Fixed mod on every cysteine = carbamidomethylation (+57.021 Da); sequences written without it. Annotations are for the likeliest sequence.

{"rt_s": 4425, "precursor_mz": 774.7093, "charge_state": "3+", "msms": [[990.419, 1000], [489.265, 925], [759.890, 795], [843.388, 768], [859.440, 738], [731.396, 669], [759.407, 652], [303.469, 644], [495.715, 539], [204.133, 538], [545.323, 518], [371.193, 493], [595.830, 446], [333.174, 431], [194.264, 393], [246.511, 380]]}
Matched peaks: 204.13: y2 | 333.17: y3 | 489.27: y5 | 731.40: y7 | 859.44: y8 | 843.39: b8 | 990.42: b9 | 495.72: b9^2 | 371.19: int. LQE
What it could be:
1. LRGEESNGM[Oxidation]ICSLQELGVEGK (fairly high, 90%)
PTMs: oxidation on M9
Explained intensity: 61%
Bond coverage: 7 of 20
Source protein: Phenylalanine--tRNA ligase beta subunit (pheT, A0ABM5LZQ7)
Location: 111-131
Protein's organism: Bacillus atrophaeus
Precursor neutral mass: 2321.106 Da

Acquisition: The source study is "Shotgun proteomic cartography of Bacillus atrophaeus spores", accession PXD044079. Sample organism: Bacillus atrophaeus ATCC 9372. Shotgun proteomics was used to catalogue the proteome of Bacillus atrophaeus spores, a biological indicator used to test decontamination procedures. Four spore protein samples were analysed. Conditions of this sample: strain: ATCC 9372; material: spores; extract: SDS-PAGE single band, trypsin digest. Cleaved with trypsin. Instrument = Q Exactive HF.